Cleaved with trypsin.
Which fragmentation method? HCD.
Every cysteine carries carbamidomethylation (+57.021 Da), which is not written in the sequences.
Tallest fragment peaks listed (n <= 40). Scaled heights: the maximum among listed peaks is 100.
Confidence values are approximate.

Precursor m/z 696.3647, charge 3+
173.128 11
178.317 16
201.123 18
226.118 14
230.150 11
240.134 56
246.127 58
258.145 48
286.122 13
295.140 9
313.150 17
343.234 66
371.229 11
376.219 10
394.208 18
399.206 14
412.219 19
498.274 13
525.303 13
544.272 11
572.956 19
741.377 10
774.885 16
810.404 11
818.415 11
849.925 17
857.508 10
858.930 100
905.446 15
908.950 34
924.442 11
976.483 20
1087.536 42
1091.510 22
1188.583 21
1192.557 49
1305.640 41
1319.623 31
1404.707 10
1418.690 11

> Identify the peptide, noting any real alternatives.
ISGIPAGSVLTDASGHTFTAGK
Confidence: firm, 99%
Close rivals: nothing close

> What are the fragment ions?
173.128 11 a2
178.317 16 none
201.123 18 b2
226.118 14 int. PAG
230.150 11 a3
240.134 56 b3-18
246.127 58 none
258.145 48 b3
286.122 13 none
295.140 9 none
313.150 17 int. PAGS
343.234 66 a4
371.229 11 b4
376.219 10 y4
394.208 18 none
399.206 14 none
412.219 19 int. PAGSV
498.274 13 none
525.303 13 int. PAGSVL
544.272 11 none
572.956 19 none
741.377 10 none
774.885 16 y16(2+)
810.404 11 y17(2+)
818.415 11 y8
849.925 17 y18-18(2+)
857.508 10 none
858.930 100 y18(2+)
905.446 15 y9
908.950 34 none
924.442 11 none
976.483 20 y10
1087.536 42 none
1091.510 22 y11
1188.583 21 none
1192.557 49 y12
1305.640 41 y13
1319.623 31 none
1404.707 10 y14
1418.690 11 none

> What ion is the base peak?
What appears at m/z 858.930 is y18(2+), namely the last 18 residues (PAGSVLTDASGHTFTAGK), charge 2+.

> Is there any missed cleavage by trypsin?
Missed cleavages: none.

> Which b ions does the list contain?
b2, b3 and b4.